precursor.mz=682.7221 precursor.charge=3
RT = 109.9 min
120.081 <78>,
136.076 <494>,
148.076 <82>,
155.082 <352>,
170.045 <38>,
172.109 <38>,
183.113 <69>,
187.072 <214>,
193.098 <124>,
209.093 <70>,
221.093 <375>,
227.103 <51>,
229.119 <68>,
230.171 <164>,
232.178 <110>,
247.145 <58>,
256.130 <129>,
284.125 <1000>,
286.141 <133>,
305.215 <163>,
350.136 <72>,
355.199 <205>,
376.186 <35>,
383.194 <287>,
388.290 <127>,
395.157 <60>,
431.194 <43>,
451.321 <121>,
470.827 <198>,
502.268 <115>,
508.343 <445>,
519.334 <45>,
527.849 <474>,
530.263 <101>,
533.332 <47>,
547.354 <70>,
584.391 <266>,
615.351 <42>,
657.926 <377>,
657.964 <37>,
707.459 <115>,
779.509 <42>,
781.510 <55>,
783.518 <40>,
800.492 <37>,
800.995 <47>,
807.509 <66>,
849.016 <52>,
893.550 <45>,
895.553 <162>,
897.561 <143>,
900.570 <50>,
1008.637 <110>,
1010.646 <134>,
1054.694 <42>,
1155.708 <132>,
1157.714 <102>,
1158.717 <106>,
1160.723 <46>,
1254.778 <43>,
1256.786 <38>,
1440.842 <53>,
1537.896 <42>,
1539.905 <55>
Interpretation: YGEPGEVFINK(tmtpro)GK(tmtpro) (confidence 99%)
Mods: a TMTpro tag on K11 and a TMTpro tag on K13; Monoisotopic mass: 2045.1443 Da; Mass error: +0.1 ppm; Measured neutral mass: 2045.144 Da; Order not fixed by the main ion series: Y1-G2, G5-E6
Fragment assignments:
120.081 <78> immonium F,
136.076 <494> immonium Y,
148.076 <82> ?,
155.082 <352> ?,
170.045 <38> ?,
172.109 <38> ?,
183.113 <69> ?,
187.072 <214> ?,
193.098 <124> a2,
209.093 <70> ?,
221.093 <375> b2,
227.103 <51> ?,
229.119 <68> ?,
230.171 <164> ?,
232.178 <110> ?,
247.145 <58> ?,
256.130 <129> ?,
284.125 <1000> int GEP,
286.141 <133> int GEV,
305.215 <163> tag ion,
350.136 <72> b3,
355.199 <205> ?,
376.186 <35> int EVF,
383.194 <287> int PGEV,
388.290 <127> ?,
395.157 <60> ?,
431.194 <43> ?,
451.321 <121> y1,
470.827 <198> y3²⁺,
502.268 <115> ?,
508.343 <445> y2,
519.334 <45> y4-NH3²⁺,
527.849 <474> y4²⁺,
530.263 <101> int PGEVF,
533.332 <47> ?,
547.354 <70> ?,
584.391 <266> y5²⁺,
615.351 <42> ?,
657.926 <377> y6²⁺,
657.964 <37> ?,
707.459 <115> y7²⁺,
779.509 <42> ?,
781.510 <55> ?,
783.518 <40> ?,
800.492 <37> y9²⁺,
800.995 <47> y9²⁺ isotope,
807.509 <66> int FINK(tmtpro),
849.016 <52> y10²⁺,
893.550 <45> ?,
895.553 <162> ?,
897.561 <143> ?,
900.570 <50> ?,
1008.637 <110> ?,
1010.646 <134> ?,
1054.694 <42> y4,
1155.708 <132> ?,
1157.714 <102> ?,
1158.717 <106> ?,
1160.723 <46> ?,
1254.778 <43> ?,
1256.786 <38> ?,
1440.842 <53> ?,
1537.896 <42> ?,
1539.905 <55> ?

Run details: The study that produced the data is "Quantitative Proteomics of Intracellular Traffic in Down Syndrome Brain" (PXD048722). The sample was taken from Mus musculus. Proteolytic enzyme: trypsin. The spectra were recorded on Orbitrap Fusion.